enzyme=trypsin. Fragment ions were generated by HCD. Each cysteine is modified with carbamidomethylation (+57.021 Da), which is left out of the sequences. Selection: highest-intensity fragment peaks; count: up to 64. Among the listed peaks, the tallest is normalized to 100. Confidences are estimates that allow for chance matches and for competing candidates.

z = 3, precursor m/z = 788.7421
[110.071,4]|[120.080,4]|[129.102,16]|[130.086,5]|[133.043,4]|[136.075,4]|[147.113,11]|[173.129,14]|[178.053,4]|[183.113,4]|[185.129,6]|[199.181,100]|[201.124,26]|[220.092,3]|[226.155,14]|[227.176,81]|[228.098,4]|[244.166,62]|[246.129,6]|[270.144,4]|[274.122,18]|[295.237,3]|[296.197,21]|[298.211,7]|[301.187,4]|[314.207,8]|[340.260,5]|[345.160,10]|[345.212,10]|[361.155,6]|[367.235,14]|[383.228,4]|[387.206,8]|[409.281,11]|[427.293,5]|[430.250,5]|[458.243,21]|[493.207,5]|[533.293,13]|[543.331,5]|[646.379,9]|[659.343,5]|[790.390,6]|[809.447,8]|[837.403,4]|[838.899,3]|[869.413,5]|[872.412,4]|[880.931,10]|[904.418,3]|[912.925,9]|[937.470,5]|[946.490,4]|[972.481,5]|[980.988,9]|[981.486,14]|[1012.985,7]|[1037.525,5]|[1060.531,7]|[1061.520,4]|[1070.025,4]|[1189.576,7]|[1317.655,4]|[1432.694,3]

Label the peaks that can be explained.
147.113 y1 +K, 244.166 y2 +P, 345.212 y3 +T, 533.293 y5 +ST, 646.379 y6 +L, 809.447 y7 +Y, 946.490 y8 +H, 1060.531 y9 +N, 1189.576 y10 +E, 659.343 y11²⁺ +K, 1432.694 y12 +D, 869.413 y15²⁺ +SAM[+15.9949], 912.925 y16²⁺ +S, 1012.985 y18²⁺ +SL, 227.176 b2 +LL, 340.260 b3 +I, 427.293 b4 +S, 129.102 y1-H2O, 130.086 y1-NH3, 226.155 y2-H2O, 880.931 y16-CH4SO²⁺, 904.418 y16-NH3²⁺, 980.988 y18-CH4SO²⁺, 409.281 b4-H2O, 199.181 a2, 173.129 int IS-CO, 183.113 int IS-H2O, 201.124 int IS, 296.197 int LIS-H2O, 314.207 int LIS, 110.071 H immonium, 136.075 Y immonium, 981.486 y18-CH4SO²⁺ M+1

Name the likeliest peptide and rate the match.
{"LLISLSSAM[+15.9949]DKENHYLSTTPK": 0.99}

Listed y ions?
y1, y2, y3, y5, y6, y7, y8, y9, y10, y11, y12, y15, y16 and y18.

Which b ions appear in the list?
b2, b3 and b4.

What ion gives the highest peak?
The ion a2 gives the peak at m/z 199.181; it corresponds to the first 2 residues (LL), charge 1+, minus CO.